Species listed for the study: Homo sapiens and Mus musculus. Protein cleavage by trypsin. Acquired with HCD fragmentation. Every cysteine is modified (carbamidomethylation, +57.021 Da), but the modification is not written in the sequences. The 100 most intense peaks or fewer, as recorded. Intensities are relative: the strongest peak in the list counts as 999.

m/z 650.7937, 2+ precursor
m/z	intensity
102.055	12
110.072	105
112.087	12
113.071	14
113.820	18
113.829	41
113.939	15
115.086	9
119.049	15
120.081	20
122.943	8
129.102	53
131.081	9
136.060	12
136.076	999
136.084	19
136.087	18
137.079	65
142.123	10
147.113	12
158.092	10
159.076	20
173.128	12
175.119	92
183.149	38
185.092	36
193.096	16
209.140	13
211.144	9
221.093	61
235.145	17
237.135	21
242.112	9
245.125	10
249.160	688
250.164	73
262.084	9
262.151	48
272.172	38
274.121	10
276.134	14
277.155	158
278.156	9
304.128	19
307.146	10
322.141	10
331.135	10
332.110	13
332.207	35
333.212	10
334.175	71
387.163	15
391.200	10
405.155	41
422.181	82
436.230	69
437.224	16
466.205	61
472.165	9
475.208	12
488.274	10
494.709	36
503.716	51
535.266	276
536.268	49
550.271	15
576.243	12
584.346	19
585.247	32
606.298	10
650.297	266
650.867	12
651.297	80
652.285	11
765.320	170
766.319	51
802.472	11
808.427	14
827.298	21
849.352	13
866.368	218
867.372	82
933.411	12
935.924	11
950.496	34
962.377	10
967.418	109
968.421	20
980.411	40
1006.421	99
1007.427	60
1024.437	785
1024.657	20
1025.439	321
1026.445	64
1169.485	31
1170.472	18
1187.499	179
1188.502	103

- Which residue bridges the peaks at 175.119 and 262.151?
  A gap of 87.032 fits serine (S), residue mass 87.032.

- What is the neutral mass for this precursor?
  1299.573 Da, which is the difference m/z − 1.00728 multiplied by 2.

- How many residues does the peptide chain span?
  Residue count: 11.

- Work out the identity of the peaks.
  175.119 y_1 +R
262.151 y_2 +S
422.181 y_3 +C
535.266 y_4 +L
765.320 y_6 +DN[+0.9840]
866.368 y_7 +T
967.418 y_8 +T
1024.437 y_9 +G
1187.499 y_10 +Y
277.155 b_2 +IY
334.175 b_3 +G
158.092 y_1-NH3
245.125 y_2-NH3
405.155 y_3-NH3
475.208 y_8-H2O(2+)
1006.421 y_9-H2O
503.716 y_9-H2O(2+)
1169.485 y_10-H2O
1170.472 y_10-NH3
585.247 y_10-H2O(2+)
249.160 a_2
131.081 internal GT-CO
159.076 internal GT
193.096 internal YG-CO
221.093 internal YG
274.121 internal LC
304.128 internal YGT-H2O
322.141 internal YGT
332.110 internal TDN[+0.9840]
112.087 Imm-R-NH3
136.076 Imm-Y
137.079 Imm-Y isotope
250.164 a_2 isotope
278.156 b_2 isotope
536.268 y_4 isotope
766.319 y_6 isotope
867.372 y_7 isotope
968.421 y_8 isotope
1007.427 y_9-H2O isotope
1025.439 y_9 isotope
1026.445 y_9 2nd isotope
1188.502 y_10 isotope

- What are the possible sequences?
  IYGTTDN[+0.9840]LCSR, probability 0.98

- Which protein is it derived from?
  Macrophage mannose receptor 1 (MRC1, P22897, Homo sapiens), residues 141 to 151.

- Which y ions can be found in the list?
  y1, y2, y3, y4, y6, y7, y8, y9 and y10.